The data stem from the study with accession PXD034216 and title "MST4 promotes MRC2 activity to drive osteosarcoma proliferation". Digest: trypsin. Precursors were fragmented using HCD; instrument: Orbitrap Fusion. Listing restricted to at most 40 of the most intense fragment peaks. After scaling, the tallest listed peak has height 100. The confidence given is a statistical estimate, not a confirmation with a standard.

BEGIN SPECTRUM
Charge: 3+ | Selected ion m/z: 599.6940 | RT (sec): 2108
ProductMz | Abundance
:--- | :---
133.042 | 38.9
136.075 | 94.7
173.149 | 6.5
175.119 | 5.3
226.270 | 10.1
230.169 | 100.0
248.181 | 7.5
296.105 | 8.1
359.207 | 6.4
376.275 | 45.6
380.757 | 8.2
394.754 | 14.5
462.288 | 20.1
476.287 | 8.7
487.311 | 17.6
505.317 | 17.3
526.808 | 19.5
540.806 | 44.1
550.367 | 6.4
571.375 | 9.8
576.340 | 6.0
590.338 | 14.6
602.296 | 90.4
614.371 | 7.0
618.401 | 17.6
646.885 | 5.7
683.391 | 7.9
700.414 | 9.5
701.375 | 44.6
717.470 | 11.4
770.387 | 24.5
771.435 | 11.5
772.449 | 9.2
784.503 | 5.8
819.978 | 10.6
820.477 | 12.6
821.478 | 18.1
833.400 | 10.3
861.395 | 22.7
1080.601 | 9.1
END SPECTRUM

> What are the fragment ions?
136.08 [imm. Y] | 230.17 [tag ion] | 376.28 [y1] | 394.75 [b3 2+] | 476.29 [b4 2+] | 487.31 [y2-H2O] | 505.32 [y2] | 540.81 [b5 2+] | 590.34 [b6 2+] | 618.40 [y3] | 646.89 [b7 2+] | 717.47 [y4] | 1080.60 [b5]

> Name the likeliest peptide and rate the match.
(+229.16)-K(+229.16)SNYEVLEK(+229.16) (confident)

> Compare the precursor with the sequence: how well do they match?
Error -2.8 ppm vs. calculated m/z 599.6957.

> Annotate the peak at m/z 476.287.
At m/z 476.287: b4 2+, corresponding to the first 4 residues (KSNY), charge 2+.